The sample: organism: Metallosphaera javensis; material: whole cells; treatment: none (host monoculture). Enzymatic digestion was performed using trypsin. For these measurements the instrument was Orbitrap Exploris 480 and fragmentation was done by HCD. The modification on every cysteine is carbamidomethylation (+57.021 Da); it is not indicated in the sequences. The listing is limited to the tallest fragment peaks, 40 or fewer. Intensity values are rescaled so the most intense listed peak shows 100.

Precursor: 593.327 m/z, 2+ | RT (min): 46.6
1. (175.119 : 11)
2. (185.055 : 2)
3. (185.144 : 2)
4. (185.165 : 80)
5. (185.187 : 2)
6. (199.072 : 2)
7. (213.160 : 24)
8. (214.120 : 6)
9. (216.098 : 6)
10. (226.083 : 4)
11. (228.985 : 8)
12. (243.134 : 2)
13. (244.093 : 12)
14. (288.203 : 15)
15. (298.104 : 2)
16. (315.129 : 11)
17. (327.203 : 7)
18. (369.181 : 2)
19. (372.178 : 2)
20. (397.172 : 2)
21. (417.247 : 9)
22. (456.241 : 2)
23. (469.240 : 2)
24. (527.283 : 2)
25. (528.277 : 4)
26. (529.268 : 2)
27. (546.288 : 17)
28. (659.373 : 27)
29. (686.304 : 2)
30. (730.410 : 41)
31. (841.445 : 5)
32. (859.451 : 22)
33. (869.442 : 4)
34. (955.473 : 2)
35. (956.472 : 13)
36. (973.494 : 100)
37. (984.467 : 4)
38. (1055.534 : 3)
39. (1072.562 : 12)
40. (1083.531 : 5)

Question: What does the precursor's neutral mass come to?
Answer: 1184.639 Da, the result of (m/z minus 1.00728) times 2.

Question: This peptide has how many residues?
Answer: Its length is 10 residues.

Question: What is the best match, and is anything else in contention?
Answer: LVNEALEELR
Probability correct: 99%

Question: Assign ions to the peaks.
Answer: 175.119 (y1); 185.165 (a2); 213.160 (b2); 214.120 (int(VN)); 216.098 (int(NE-CO)); 226.083 (int(NE-H2O)); 243.134 (int(LE)); 244.093 (int(NE)); 288.203 (y2); 315.129 (int(NEA)); 327.203 (b3); 372.178 (int(LEE)); 417.247 (y3); 456.241 (b4); 527.283 (b5); 528.277 (y4-H2O); 546.288 (y4); 659.373 (y5); 730.410 (y6); 841.445 (y7-H2O); 859.451 (y7); 956.472 (y8-NH3); 973.494 (y8); 1055.534 (y9-NH3); 1072.562 (y9)

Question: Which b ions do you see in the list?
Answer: b2, b3, b4 and b5.

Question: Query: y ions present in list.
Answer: y1, y2, y3, y4, y5, y6, y7, y8 and y9.